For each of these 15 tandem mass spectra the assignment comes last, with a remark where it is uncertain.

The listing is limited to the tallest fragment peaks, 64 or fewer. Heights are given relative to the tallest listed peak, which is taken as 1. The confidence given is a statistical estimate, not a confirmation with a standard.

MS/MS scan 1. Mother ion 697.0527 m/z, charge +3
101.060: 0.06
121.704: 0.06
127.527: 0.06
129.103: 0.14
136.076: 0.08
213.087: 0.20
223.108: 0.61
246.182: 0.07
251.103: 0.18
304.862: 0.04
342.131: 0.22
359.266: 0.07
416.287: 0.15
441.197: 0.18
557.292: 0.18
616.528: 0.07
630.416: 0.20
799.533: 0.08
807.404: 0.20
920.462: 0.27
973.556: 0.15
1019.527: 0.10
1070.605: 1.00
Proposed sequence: unassigned

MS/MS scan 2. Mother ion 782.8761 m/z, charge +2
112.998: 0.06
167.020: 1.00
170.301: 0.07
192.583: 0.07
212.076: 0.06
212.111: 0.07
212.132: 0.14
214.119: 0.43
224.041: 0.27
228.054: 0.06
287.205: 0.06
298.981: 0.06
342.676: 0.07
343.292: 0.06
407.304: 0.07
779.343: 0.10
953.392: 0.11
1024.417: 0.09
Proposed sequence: VNITLAC[+71.0371]TEC[+71.0371]GE[+14.0157]R
Posterior probability: 0.20
Also possible: VNITLAC[+71.0371]TE[+14.0157]C[+71.0371]GER (prob. 0.20)
Same sequence; the site is what is uncertain.
Matched peaks for the first candidate: 214.119 (b2), 779.343 (y6), 953.392 (y7), 1024.417 (y8)

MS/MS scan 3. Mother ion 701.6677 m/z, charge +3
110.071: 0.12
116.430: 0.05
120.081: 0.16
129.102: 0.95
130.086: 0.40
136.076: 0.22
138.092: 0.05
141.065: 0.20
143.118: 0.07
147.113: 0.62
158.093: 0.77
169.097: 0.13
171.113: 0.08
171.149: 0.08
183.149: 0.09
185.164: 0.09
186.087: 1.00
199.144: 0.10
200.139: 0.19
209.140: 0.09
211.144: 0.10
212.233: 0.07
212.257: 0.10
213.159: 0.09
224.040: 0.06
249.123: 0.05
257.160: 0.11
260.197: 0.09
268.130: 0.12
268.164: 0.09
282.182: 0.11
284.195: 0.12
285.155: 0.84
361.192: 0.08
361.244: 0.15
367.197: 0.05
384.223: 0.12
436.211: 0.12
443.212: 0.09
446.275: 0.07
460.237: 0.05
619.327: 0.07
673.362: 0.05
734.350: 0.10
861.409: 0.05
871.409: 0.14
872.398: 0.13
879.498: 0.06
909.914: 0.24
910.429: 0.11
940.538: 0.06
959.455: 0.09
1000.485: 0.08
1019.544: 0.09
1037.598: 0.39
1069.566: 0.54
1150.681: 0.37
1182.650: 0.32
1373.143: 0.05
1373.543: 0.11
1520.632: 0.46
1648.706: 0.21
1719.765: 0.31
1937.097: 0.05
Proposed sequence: NAVVAKFEDEEHDE(+14.02)DTIK
Posterior probability: 0.55
Also possible: NAVVAKFEDEEHDED(+14.02)TIK (prob. 0.30)
Same sequence; the site is what is uncertain.
Matched peaks for the first candidate: 110.071 (immonium H), 120.081 (immonium F), 129.102 (y1-H2O), 130.086 (y1-NH3), 143.118 (AV-CO internal), 147.113 (y1), 158.093 (a2), 171.113 (AV internal), 171.149 (VV-CO internal), 186.087 (b2), 199.144 (VV internal), 200.139 (AK internal), 257.160 (a3), 260.197 (y2), 268.130 (b3-NH3), 285.155 (b3), 361.244 (y3), 367.197 (b4-NH3), 384.223 (b4), 436.211 (y7^2), 446.275 (VAKF internal), 619.327 (y5), 734.350 (y6), 871.409 (y7), 909.914 (y15^2), 959.455 (y16^2), 1520.632 (y12), 1719.765 (y14)

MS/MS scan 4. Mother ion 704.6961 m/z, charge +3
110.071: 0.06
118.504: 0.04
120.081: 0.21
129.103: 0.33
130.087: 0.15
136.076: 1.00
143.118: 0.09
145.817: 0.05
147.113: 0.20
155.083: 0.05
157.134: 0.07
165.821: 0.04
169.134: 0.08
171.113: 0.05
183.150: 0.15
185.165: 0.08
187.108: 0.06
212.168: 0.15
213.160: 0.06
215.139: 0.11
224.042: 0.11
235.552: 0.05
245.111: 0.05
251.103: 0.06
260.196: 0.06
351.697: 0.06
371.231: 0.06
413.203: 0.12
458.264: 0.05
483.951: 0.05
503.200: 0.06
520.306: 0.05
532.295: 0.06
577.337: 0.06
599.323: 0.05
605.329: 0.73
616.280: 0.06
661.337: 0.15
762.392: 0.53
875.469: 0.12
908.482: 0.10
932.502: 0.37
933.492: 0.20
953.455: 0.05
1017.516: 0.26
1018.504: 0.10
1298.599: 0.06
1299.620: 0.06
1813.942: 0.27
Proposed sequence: KSELFPLSDYGLTEE(+14.02)EIK
Posterior probability: 0.65
Also possible: KSELFPLSDYGLTEEE(+14.02)IK (prob. 0.20)
Same sequence; the site is what is uncertain.
Matched peaks for the first candidate: 120.081 (immonium F), 129.103 (y1-H2O), 130.087 (y1-NH3), 136.076 (immonium Y), 143.118 (GL-CO internal), 147.113 (y1), 171.113 (GL internal), 215.139 (LT internal), 260.196 (y2), 351.697 (b6^2), 371.231 (y3-H2O), 413.203 (PLSD internal), 458.264 (b4), 503.200 (TEE(+14.02)E internal), 532.295 (y4), 577.337 (a5), 605.329 (b5), 661.337 (y5), 762.392 (y6), 875.469 (y7), 932.502 (y8), 1017.516 (b9)

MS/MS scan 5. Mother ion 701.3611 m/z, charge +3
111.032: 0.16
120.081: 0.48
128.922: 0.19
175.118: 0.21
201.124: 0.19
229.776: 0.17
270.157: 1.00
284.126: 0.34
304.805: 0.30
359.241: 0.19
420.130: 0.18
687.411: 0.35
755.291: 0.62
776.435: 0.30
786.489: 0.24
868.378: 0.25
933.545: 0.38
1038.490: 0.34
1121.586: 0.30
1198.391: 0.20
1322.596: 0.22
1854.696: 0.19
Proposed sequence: no reliable match

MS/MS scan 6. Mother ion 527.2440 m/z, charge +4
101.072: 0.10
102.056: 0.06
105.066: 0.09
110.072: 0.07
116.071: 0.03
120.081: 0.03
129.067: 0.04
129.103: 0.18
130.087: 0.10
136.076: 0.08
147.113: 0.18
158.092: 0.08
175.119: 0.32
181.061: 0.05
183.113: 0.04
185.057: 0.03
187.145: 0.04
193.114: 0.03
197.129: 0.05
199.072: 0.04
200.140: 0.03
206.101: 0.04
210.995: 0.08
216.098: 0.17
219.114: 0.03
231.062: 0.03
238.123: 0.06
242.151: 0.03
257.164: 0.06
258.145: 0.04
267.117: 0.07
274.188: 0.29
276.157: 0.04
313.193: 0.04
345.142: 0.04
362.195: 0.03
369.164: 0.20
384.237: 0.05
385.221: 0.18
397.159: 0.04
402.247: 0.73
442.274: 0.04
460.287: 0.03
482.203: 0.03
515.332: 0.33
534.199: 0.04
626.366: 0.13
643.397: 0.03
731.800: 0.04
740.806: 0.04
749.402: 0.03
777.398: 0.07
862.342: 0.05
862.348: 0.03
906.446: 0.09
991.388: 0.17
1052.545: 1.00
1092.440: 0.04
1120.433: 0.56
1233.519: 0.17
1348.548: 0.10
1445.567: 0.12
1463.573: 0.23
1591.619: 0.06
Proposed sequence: SQEEHNHEELN(+0.98)DQLQVR
Posterior probability: 0.70
Also possible: SQEEHNHEELNDQLQVR picked at isotope +1 (prob. 0.20)
Deamidation and a 13C precursor both add about 1 Da.
Matched peaks for the first candidate: 101.072 (immonium Q), 102.056 (immonium E), 110.072 (immonium H), 158.092 (y1-NH3), 175.119 (y1), 193.114 (y3-NH3^2), 199.072 (b2-NH3), 216.098 (b2), 231.062 (N(+0.98)D internal), 242.151 (QL internal), 257.164 (y2-NH3), 274.188 (y2), 345.142 (b3), 384.237 (y3-H2O), 385.221 (y3-NH3), 402.247 (y3), 515.332 (y4), 626.366 (y5-NH3), 643.397 (y5), 862.342 (b7), 991.388 (b8), 1092.440 (a9), 1120.433 (b9), 1233.519 (b10), 1348.548 (b11), 1445.567 (b12-H2O), 1463.573 (b12), 1591.619 (b13)

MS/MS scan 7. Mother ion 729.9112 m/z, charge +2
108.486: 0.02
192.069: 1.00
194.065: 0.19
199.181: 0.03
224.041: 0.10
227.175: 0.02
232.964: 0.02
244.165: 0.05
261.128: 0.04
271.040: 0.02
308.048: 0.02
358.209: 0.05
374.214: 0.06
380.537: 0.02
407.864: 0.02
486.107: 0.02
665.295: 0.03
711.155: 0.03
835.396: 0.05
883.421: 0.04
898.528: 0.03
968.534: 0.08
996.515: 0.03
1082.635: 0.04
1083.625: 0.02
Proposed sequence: no reliable match

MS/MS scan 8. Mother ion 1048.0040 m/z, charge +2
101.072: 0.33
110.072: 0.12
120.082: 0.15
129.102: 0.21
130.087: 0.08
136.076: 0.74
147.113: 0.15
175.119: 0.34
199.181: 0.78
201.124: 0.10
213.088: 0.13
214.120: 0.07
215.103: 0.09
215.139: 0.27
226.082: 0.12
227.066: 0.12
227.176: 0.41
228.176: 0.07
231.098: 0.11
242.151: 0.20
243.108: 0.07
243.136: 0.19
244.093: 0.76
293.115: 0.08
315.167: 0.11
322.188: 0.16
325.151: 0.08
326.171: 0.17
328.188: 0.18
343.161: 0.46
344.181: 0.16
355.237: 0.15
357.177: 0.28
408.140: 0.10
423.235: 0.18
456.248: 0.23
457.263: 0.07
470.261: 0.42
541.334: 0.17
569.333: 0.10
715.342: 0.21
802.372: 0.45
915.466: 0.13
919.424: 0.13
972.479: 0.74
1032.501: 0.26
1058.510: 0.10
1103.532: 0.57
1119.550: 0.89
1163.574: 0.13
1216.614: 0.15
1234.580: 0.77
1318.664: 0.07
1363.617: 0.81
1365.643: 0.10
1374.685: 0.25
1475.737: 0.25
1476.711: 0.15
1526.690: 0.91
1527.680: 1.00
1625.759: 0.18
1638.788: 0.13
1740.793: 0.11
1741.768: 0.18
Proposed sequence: none found

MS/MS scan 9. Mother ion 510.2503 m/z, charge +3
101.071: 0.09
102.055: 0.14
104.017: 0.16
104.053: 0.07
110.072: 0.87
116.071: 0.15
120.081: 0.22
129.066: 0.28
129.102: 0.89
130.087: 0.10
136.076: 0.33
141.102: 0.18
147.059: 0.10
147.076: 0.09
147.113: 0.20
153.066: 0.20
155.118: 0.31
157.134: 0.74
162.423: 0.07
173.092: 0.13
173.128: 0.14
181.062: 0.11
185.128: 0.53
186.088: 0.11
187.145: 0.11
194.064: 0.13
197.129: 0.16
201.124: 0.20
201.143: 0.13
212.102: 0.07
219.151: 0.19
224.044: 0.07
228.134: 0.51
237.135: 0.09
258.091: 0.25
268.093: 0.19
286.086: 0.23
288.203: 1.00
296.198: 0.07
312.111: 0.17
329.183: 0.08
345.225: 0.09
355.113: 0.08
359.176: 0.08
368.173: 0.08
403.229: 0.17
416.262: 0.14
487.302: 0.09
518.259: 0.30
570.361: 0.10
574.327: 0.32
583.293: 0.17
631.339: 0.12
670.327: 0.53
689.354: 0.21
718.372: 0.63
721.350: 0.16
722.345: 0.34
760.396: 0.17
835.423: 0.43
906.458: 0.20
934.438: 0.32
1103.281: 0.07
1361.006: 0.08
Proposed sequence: NLMVHC[+71.0371]AN[+0.9840]SAAGLR
Posterior probability: 0.90
Matched peaks: 104.053 (immonium M), 110.072 (immonium H), 228.134 (b2), 288.203 (y2), 345.225 (y3), 359.176 (b3), 368.173 (MVH internal), 416.262 (y4), 487.302 (y5), 574.327 (y6), 689.354 (y7), 760.396 (y8), 934.438 (y9)

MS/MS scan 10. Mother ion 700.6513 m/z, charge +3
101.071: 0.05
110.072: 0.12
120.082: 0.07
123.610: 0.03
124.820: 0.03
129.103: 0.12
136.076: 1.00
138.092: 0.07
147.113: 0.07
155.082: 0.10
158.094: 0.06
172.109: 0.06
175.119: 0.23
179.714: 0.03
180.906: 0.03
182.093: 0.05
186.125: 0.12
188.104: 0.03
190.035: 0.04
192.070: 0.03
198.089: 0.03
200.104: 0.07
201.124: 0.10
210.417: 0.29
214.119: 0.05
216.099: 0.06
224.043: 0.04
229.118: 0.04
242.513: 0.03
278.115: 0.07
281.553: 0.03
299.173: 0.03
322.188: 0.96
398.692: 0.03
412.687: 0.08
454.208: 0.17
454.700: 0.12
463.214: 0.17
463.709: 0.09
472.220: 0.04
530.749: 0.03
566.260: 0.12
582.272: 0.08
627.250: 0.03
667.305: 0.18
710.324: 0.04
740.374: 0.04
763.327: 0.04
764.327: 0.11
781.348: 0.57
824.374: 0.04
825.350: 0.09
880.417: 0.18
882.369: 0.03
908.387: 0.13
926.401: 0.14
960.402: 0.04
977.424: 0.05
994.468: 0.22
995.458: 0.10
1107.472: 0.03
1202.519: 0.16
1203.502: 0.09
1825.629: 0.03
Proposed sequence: unidentified

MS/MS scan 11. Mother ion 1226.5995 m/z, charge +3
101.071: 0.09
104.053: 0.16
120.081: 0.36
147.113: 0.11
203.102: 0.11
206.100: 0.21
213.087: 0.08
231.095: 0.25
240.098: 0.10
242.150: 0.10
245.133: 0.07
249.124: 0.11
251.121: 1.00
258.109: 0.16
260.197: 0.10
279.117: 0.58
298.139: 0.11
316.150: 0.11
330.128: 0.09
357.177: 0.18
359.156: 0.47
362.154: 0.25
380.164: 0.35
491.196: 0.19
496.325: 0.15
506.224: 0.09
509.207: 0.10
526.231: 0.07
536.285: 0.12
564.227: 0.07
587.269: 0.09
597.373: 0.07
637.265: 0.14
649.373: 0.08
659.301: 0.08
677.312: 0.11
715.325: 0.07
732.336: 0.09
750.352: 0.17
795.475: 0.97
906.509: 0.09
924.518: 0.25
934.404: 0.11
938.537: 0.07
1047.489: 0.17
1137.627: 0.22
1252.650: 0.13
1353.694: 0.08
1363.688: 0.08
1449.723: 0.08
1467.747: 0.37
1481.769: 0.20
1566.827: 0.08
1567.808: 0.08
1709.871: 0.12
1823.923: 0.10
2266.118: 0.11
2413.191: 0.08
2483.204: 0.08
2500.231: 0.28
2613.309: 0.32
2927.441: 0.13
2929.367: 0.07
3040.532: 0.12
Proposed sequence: MFTEQLDSIISFAEELNE(+14.02)VNTDNVEPTTHVLK
Posterior probability: 0.85
PTMs: methylation on E18
Residues whose order the peaks leave open: M1-F2, D7-S8, A13-L16, N23-V24, P26-T27, H29-V30
Matched peaks: 101.071 (immonium Q), 104.053 (immonium M), 120.081 (immonium F), 147.113 (y1), 203.102 (TT internal), 240.098 (EQ-H2O internal), 242.150 (QL internal), 249.124 (FT internal), 251.121 (a2), 258.109 (EQ internal), 260.197 (y2), 279.117 (b2), 298.139 (LDS-H2O internal), 316.150 (LDS internal), 330.128 (AEE internal), 357.177 (QLD internal), 359.156 (TEQ internal), 362.154 (b3-H2O), 380.164 (b3), 491.196 (b4-H2O), 496.325 (y4), 506.224 (FTEQ internal), 509.207 (b4), 536.285 (PTTHV internal), 597.373 (y5), 637.265 (b5), 732.336 (b6-H2O), 750.352 (b6), 795.475 (y7), 906.509 (y8-H2O), 924.518 (y8), 934.404 (b8-H2O), 1047.489 (b9-H2O), 1137.627 (y10), 1252.650 (y11), 1353.694 (y12), 1363.688 (y24^2), 1449.723 (y13-H2O), 1467.747 (y13), 1566.827 (y14), 1709.871 (y15), 1823.923 (y16), 2266.118 (y20), 2413.191 (y21), 2483.204 (y22-NH3), 2500.231 (y22), 2613.309 (y23)

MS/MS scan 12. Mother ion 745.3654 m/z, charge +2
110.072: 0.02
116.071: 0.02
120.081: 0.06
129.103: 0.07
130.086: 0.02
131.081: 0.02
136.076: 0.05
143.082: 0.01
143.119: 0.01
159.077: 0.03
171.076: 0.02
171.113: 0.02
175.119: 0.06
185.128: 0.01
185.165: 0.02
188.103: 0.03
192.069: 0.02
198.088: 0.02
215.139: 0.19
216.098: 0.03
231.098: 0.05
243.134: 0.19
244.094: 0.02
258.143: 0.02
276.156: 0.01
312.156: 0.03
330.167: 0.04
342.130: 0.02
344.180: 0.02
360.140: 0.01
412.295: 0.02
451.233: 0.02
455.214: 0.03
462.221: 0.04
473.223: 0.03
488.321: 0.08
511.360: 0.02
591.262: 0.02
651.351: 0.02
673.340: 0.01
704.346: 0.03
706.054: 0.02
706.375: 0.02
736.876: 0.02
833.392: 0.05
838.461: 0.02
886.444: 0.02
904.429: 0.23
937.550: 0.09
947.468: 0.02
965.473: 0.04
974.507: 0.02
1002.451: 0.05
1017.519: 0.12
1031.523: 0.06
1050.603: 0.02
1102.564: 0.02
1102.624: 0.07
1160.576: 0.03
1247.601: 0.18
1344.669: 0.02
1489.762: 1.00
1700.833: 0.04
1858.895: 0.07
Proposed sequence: IESE(+14.02)IAELEGEEK
Posterior probability: 0.90
PTMs: methylation on E4
Residues whose order the peaks leave open: I1-E2, G10-E11, E12-K13
Matched peaks: 129.103 (y1-H2O), 130.086 (y1-NH3), 215.139 (a2), 243.134 (b2), 258.143 (y2-H2O), 276.156 (y2), 312.156 (b3-H2O), 330.167 (b3), 342.130 (ESE(+14.02)-H2O internal), 344.180 (SE(+14.02)I internal), 360.140 (ESE(+14.02) internal), 455.214 (b4-H2O), 462.221 (y4), 473.223 (b4), 591.262 (y5), 704.346 (y6), 833.392 (y7), 904.429 (y8), 1017.519 (y9), 1160.576 (y10), 1247.601 (y11)

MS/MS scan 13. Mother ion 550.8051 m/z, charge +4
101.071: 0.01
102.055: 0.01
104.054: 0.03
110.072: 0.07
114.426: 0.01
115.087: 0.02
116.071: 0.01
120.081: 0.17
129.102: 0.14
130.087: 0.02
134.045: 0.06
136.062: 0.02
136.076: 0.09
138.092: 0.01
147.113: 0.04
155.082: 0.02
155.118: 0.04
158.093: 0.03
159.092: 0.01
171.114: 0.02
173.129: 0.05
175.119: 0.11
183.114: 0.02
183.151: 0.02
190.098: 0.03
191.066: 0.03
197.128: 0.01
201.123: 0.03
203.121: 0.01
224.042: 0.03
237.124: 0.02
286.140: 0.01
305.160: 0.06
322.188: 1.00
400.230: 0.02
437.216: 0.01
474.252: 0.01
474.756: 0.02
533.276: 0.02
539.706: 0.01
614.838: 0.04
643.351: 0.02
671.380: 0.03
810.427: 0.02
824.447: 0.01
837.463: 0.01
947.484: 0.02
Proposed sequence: RFQLAGHHPIALVGGATGLIGD
Posterior probability: 0.90
PTMs: none
Residues whose order the peaks leave open: R1-H7, P9-A11, V13-T17, G18-I20
Matched peaks: 101.071 (immonium Q), 110.072 (immonium H), 120.081 (immonium F), 134.045 (y1), 191.066 (y2), 286.140 (y3-H2O), 474.252 (y5), 614.838 (b11^2), 671.380 (b12^2), 810.427 (b7), 947.484 (b8)

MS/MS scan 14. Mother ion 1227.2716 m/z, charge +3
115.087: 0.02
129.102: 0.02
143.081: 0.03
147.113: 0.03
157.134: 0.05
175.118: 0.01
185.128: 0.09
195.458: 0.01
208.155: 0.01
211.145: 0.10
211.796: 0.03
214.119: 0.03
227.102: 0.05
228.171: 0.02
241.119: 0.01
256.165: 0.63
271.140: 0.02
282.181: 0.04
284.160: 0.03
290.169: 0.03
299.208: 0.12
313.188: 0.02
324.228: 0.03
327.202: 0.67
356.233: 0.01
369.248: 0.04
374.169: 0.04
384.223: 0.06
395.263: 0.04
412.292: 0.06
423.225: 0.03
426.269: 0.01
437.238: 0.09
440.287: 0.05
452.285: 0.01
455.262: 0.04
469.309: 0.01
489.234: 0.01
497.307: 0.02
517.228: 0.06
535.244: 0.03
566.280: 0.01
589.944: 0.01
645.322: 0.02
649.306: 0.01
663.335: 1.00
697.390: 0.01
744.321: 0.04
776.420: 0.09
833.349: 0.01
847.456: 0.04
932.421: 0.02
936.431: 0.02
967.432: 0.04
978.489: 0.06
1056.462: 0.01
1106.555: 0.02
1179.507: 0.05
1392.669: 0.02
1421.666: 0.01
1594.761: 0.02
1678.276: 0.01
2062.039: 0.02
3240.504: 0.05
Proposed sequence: AALAIGADGVMAEVHPDPSVALSDSAQQMAIPEFE(+14.02)K
Posterior probability: 0.35
Matched peaks: 115.087 (a2), 129.102 (y1-H2O), 143.081 (b2), 147.113 (y1), 157.134 (AL-CO internal), 185.128 (AL internal), 211.145 (IP internal), 227.102 (PE internal), 228.171 (a3), 256.165 (b3), 282.181 (AIP internal), 284.160 (PSV internal), 290.169 (y2), 299.208 (a4), 313.188 (AIGA internal), 327.202 (b4), 369.248 (ALAI internal), 374.169 (PEF internal), 412.292 (a5), 437.238 (y3), 440.287 (b5), 497.307 (b6), 517.228 (PEFE(+14.02) internal), 566.280 (y4), 645.322 (y5-H2O), 663.335 (y5), 776.420 (y6), 847.456 (y7), 978.489 (y8), 1106.555 (y9), 1392.669 (y12), 2062.039 (y19), 3240.504 (y31)

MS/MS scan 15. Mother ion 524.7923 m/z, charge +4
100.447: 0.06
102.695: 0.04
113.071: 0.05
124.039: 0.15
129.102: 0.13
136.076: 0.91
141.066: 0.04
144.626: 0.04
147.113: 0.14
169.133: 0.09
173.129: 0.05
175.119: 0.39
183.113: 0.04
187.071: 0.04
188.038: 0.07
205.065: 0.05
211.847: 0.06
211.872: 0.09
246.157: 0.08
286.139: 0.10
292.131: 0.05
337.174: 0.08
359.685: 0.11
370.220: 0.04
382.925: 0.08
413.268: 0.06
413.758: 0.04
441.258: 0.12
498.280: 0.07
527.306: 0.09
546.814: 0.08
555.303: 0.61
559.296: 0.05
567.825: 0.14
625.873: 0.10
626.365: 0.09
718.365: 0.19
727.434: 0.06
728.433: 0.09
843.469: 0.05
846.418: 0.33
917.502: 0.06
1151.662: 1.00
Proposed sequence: RVGGANYQVPVEVRPE(+14.02)RR
Posterior probability: 0.40
Also possible: RVGGANYQVPVEVR(+14.02)PERR (prob. 0.25); RVGGANYQVPVEVRPER(+14.02)R (prob. 0.25)
Same sequence; the site is what is uncertain.
Matched peaks for the first candidate: 136.076 (immonium Y), 175.119 (y1), 292.131 (YQ internal), 359.685 (b7^2), 370.220 (b4), 413.758 (y6^2), 441.258 (b5), 527.306 (a6), 555.303 (b6), 567.825 (y9-NH3^2), 625.873 (y10^2), 718.365 (b7), 727.434 (y5), 846.418 (b8), 1151.662 (y9)

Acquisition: Source species: Bacillus subtilis subsp. subtilis str. 168. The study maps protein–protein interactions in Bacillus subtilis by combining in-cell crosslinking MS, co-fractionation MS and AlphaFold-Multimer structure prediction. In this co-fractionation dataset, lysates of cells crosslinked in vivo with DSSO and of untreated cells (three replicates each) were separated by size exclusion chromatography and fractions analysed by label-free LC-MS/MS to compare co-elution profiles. Protein cleavage by trypsin. Mass spectrometer: Q Exactive.